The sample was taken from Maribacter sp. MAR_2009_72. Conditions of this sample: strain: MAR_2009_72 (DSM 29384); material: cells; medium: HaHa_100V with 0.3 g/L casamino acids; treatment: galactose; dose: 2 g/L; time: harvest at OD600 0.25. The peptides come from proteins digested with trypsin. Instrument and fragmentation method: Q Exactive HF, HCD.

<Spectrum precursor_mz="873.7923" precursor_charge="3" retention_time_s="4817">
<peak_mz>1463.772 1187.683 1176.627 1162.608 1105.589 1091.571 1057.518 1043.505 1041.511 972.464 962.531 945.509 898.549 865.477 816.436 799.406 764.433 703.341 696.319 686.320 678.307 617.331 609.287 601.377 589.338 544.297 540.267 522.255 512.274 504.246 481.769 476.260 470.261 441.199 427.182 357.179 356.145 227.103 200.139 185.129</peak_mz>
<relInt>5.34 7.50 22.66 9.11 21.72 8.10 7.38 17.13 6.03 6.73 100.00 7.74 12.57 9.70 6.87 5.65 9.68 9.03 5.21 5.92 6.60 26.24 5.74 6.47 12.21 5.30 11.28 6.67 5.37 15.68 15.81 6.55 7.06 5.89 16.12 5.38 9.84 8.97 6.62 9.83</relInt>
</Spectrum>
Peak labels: 962.531: y8, 617.331: b6, 1176.627: y10, 1105.589: y9, 1043.505: b10, 427.182: internal-PEEA, 481.769: y8 2+, 504.246: b5, 589.338: a6, 540.267: internal-PEEAI, 356.145: internal-PEE, 185.129: b2, 865.477: y7, 764.433: y6, 703.341: internal-PTYNNL, 227.103: internal-PE, 945.509: y8-NH3, 972.464: b9, 1463.772: y13, 544.297: y9-H2O 2+
Match: IAFDGIPEEAISSLAE(+14.02)PTYNNLLK
Est. probability: 90%
Chemical formula: C119H187N27O39
Theoretical neutral mass: 2618.3479 Da
Precursor mass error: +2.7 ppm
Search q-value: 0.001
Precursor neutral mass: 2618.355 Da
Order not fixed by the main ion series: I1-A2, F3-G5, P7-E9, S12-L14, Y19-K24